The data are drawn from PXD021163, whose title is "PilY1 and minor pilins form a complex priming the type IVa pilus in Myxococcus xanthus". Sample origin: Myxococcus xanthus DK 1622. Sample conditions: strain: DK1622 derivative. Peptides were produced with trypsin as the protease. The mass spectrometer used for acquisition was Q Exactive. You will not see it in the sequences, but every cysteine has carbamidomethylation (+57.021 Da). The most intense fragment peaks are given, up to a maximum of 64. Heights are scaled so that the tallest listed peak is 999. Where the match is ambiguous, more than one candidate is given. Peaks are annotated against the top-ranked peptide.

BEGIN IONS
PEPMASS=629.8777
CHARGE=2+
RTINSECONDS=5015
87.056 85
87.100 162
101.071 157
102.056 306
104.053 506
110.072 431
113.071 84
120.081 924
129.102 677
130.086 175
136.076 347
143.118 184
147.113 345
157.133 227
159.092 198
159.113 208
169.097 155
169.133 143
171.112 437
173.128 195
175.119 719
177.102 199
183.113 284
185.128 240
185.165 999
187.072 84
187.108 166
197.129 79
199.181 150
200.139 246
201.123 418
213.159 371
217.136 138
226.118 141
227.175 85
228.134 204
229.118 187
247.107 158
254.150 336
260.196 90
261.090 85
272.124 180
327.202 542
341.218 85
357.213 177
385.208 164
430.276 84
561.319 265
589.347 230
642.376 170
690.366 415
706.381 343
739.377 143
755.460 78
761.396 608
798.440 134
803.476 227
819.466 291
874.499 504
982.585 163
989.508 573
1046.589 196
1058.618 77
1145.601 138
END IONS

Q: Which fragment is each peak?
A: 147.113 -> y1 | 260.196 -> y2 | 706.381 -> y6 | 819.466 -> y7 | 1046.589 -> y9 | 213.159 -> b2 | 327.202 -> b3 | 129.102 -> y1-H2O | 130.086 -> y1-NH3 | 755.460 -> y7-CH4SO | 982.585 -> y9-CH4SO | 185.165 -> a2 | 341.218 -> internal-NLI | 87.056 -> immonium N | 104.053 -> immonium M

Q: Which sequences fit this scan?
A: LVNLILM(+15.99)DAIK [99%]
Likely interfering peptide: LGVDLAEMVGVR (2+, m/z 629.85): 171.112 -> b2 | 175.119 -> y1 | 385.208 -> b4 | 430.276 -> y4 | 561.319 -> y5 | 761.396 -> y7 | 989.508 -> y9 | 1145.601 -> y11